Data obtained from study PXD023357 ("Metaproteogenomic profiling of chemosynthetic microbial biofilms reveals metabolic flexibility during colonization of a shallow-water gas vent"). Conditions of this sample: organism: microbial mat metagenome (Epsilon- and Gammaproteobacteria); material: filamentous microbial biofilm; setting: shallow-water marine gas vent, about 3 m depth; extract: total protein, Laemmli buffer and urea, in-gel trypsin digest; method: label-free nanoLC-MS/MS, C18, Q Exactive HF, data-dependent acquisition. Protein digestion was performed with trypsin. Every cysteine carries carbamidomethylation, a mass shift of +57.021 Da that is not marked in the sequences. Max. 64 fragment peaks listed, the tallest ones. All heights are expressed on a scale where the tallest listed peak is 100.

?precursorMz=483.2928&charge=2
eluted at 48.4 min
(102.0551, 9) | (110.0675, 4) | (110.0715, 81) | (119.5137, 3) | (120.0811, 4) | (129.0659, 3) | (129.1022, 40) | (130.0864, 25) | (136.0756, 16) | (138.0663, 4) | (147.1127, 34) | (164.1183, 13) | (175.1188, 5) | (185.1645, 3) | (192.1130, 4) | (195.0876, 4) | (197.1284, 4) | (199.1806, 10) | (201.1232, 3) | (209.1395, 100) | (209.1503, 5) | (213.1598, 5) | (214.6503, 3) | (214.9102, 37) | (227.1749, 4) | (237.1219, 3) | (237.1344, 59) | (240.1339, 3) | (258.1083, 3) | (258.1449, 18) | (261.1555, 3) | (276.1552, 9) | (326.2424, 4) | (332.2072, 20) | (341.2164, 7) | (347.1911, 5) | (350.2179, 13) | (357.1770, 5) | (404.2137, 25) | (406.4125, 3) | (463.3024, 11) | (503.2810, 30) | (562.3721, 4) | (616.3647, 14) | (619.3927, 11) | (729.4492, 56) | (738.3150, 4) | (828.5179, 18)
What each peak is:
147.1127,y1
276.1552,y2
347.1911,y3
404.2137,y4
503.2810,y5
616.3647,y6
729.4492,y7
828.5179,y8
237.1344,b2
350.2179,b3
463.3024,b4
562.3721,b5
619.3927,b6
129.1022,y1-H2O
130.0864,y1-NH3
258.1449,y2-H2O
332.2072,b3-H2O
209.1395,a2
129.0659,int. GA
185.1645,int. VL-CO
199.1806,int. LI-CO
213.1598,int. VL
227.1749,int. LI
258.1083,int. GAE
326.2424,int. VLI
341.2164,int. IVGA
357.1770,int. VGAE
102.0551,E immonium
110.0715,H immonium
Matches:
* HVLIVGAEK [high]
PTMs: none; Molecular formula: C44H76N12O12; Precursor error: +0.5 ppm; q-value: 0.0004